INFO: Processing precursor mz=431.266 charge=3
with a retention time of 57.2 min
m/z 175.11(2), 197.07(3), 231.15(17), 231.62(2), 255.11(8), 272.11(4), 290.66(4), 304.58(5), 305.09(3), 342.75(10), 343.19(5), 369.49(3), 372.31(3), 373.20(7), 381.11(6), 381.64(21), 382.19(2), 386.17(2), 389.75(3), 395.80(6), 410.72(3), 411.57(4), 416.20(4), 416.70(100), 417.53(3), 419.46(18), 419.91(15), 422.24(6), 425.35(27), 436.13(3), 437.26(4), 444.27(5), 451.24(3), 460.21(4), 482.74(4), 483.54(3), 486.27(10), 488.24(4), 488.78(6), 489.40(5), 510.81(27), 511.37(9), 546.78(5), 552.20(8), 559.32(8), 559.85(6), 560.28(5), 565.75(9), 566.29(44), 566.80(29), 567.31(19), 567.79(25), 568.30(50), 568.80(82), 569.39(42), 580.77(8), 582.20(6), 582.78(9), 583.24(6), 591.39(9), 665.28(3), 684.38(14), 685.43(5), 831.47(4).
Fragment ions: 175.11 = y1 +R, 272.11 = y2 +P, 373.20 = y3 +T, 486.27 = y4 +L, 684.38 = y6 +PT, 342.75 = y6^2, 831.47 = y7 +F, 416.70 = y7^2, 231.15 = b1^2 +[TMTpro]-R, 510.81 = b6^2, 591.39 = b2-NH3, 425.35 = parent-H2O^3, 685.43 = y6 isotope
Putative peptide: [TMTpro]-RFPTLTPR, high
Modified residues: a TMTpro tag on the N-terminus
Elemental formula: C53[13C]7H99N15[15N]2O14
Theoretical neutral mass: 1290.7733 Da
Share of listed intensity explained: 30%
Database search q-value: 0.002
Protein: Monomeric sarcosine oxidase (soxA, A0A291Q364)
Position in protein: 126-133
Order not fixed by the main ion series: P3-T4

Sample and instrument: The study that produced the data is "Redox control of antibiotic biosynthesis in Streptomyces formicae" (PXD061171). The sample was taken from Streptomyces formicae. The peptides come from proteins digested with trypsin. For these measurements the instrument was Orbitrap Eclipse and fragmentation was done by CID. Fragments were measured at unit resolution, so match them within 0.5 m/z.